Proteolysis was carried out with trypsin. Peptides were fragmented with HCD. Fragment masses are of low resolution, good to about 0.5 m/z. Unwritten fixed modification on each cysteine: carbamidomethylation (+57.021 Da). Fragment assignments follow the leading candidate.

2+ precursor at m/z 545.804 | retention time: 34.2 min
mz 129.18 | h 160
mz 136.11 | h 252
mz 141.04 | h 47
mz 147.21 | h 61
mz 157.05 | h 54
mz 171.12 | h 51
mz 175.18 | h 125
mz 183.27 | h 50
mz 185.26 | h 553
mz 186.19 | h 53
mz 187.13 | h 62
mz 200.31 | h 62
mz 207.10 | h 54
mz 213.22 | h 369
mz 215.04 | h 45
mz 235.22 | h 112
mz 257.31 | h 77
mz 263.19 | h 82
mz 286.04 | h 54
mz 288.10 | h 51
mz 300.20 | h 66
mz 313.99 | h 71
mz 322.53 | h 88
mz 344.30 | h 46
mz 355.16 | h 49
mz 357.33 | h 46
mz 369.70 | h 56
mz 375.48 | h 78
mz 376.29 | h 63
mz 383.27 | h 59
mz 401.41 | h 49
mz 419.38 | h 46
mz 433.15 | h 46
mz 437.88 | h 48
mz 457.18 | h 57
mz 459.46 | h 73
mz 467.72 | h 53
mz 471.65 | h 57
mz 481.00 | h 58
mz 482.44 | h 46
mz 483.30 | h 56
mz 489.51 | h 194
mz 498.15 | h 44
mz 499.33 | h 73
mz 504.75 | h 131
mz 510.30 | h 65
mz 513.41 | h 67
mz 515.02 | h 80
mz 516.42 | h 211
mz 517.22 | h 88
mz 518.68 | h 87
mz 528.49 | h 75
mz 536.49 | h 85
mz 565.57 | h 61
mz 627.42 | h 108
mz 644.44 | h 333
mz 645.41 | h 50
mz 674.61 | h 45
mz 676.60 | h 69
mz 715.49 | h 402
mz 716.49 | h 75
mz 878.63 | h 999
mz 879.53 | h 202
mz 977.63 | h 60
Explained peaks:
  175.18 y1
  459.46 y4
  516.42 y5
  644.44 y6
  715.49 y7
  878.63 y8
  977.63 y9
  489.51 y9++
  213.22 b2
  376.29 b3
  257.31 y2-NH3
  499.33 y5-NH3
  627.42 y6-NH3
  185.26 a2
  419.38 a4
  136.11 imm. Y
  517.22 y5 isotope
  645.41 y6 isotope
  716.49 y7 isotope
  879.53 y8 isotope
Plausible peptides:
1. LVYAQGQGVR: high, 99%
Modified residues: none
Molecular formula: C48H79N15O14
Bonds covered: 7 of 9
From protein: RNA-binding protein RO60 (rsr, Q9RUW8)
Protein positions: 320-329
Taxon: Deinococcus radiodurans
Stretches of unproven order: Q7-V9